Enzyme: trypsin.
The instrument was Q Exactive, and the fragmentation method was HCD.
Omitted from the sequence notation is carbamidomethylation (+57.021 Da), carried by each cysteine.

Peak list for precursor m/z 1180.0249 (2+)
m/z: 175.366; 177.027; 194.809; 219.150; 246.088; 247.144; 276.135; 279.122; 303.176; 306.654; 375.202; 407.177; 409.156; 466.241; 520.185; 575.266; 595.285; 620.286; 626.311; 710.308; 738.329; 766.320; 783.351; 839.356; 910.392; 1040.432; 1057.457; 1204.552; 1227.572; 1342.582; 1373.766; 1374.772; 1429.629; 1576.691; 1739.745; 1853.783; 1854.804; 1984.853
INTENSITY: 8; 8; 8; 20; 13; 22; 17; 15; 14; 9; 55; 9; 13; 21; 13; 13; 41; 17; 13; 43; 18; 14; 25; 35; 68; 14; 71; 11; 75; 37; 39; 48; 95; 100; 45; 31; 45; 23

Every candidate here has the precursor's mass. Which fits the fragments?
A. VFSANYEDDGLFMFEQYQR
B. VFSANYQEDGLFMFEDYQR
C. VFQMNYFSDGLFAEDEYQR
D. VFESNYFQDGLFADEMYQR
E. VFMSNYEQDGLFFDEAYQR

C, namely VFQMNYFSDGLFAEDEYQR.

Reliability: very strong, 99%
Labelled peaks:
- 219.150: a2
- 246.088: int(MN)
- 247.144: b2
- 276.135: int(FQ)
- 303.176: y2
- 375.202: b3
- 407.177: int(FQM)
- 409.156: int(MNY)
- 466.241: y3
- 595.285: y4
- 620.286: b5
- 710.308: y5
- 766.320: b6-17
- 783.351: b6
- 839.356: y6
- 910.392: y7
- 1040.432: y8-17
- 1057.457: y8
- 1227.572: y10
- 1342.582: y11
- 1429.629: y12
- 1576.691: y13
- 1739.745: y14
- 1853.783: y15
- 1984.853: y16